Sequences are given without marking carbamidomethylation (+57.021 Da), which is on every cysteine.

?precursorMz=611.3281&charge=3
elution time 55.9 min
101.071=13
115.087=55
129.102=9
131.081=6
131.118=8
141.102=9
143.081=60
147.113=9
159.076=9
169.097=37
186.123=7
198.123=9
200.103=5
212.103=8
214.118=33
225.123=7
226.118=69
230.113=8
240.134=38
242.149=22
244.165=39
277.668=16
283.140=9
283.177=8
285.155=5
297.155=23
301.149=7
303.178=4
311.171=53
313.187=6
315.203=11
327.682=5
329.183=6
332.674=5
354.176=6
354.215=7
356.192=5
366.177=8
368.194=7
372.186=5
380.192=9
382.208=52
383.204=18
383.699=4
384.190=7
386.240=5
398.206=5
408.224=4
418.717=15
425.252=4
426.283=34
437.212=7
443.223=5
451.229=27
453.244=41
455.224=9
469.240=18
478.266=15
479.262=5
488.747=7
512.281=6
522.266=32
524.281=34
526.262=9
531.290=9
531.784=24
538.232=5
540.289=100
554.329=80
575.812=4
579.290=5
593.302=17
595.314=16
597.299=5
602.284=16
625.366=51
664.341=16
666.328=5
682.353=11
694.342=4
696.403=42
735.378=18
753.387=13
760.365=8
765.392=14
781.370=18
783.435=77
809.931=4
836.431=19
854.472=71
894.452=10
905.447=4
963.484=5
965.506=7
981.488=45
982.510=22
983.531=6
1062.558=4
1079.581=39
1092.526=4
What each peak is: y1+ (147.113), y2+ (244.165), y3+ (315.203), y4+ (386.240), y6+ (554.329), y6++ (277.668), y7+ (625.366), y7++ (313.187), y8+ (696.403), y9+ (783.435), y10+ (854.472), y12+ (1079.581), y12++ (540.289), y13++ (575.812), y19++ (809.931), b2+ (143.081), b3+ (214.118), b4+ (311.171), b5+ (382.208), b6+ (453.244), b7+ (524.281), b8+ (595.314), b9+ (682.353), b10+ (753.387), y1-H2O+ (129.102), y11-NH3+ (965.506), y12-NH3+ (1062.558), y12-H2O++ (531.290), y12-NH3++ (531.784), b9-H2O+ (664.341), b10-H2O+ (735.378), a2+ (115.087), a3+ (186.123), a4+ (283.177), a5+ (354.215), a6+ (425.252), internal AS-CO (131.081), internal AP-CO (141.102), internal AS (159.076), internal AP (169.097), internal PQ-CO (198.123), internal QA (200.103), internal AAS-H2O (212.103), internal PQ (226.118), internal AAS (230.113), internal AAP (240.134), internal AAAA (285.155), internal APQ (297.155), internal AAAS (301.149), internal APQA (368.194), internal SAPQ (384.190), internal PAAAP (408.224), internal PQASA (455.224), internal PAAAAS (469.240), internal PQASAA (526.262), Imm-Q (101.071)
Top hit: AAAPAAAASAPQASAAPAAAPK (confidence 0.99)
Molecular formula: C79H130N24O26
Monoisotopic mass: 1830.9588 Da
Error: +2.0 ppm
Explained intensity: 73%
Cleavages seen: 18 of 21
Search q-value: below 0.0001
From protein: Acetyltransferase component of pyruvate dehydrogenase complex (pdhC, Q1MH32)
Residues: 184-205
Observed mass: 1830.962 Da
Stretches of unproven order: P11-Q12, P17-A18
Probable co-eluting peptide: IQSISTDPAYK [z=2] - b2+ (242.149), b3+ (329.183), y4+ (478.266), y6+ (694.342), y7+ (781.370), y8+ (894.452), y9+ (981.488)

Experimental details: Proteolysis: trypsin. For these measurements the instrument was Orbitrap Exploris 480 and fragmentation was done by HCD.